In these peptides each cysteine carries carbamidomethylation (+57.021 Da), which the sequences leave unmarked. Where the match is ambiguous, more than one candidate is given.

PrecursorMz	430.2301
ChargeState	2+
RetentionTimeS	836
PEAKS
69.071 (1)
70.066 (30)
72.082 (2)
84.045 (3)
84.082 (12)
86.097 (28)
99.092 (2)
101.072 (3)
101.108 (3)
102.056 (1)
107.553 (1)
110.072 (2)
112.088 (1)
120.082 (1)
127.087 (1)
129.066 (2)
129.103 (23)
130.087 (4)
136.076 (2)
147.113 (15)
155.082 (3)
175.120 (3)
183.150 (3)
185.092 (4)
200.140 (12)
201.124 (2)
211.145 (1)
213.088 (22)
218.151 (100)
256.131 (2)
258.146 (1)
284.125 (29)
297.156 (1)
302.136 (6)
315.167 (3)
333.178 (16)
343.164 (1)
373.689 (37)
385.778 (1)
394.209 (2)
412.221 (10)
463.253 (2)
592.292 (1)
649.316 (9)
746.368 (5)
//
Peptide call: IPGESTQK, probability 0.99
Modifications: none
Chemical formula: C36H62N10O14
Monoisotopic mass: 858.4447 Da
Mass error: +1.1 ppm
Bonds covered: 5 of 7
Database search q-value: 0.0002
From protein: Omega-amidase NIT2 (NIT2, Q9NQR4)
Location: 61-68
Species: Homo sapiens
Peak assignments:
70.066 → Imm-P
84.045 → Imm-E-18
84.082 → Imm-K-17
86.097 → Imm-L/I
101.072 → Imm-Q
101.108 → Imm-K
102.056 → Imm-E
129.103 → y1-18
130.087 → y1-17
147.113 → y1
183.150 → a2
211.145 → b2
258.146 → y2-17
284.125 → internal-PGE
373.689 → y7(2+)
463.253 → y4
592.292 → y5
649.316 → y6
746.368 → y7

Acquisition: Source species: Homo sapiens. Sample details: time: 7 h; method: label-free. The digesting enzyme was trypsin. Dissociation method: HCD.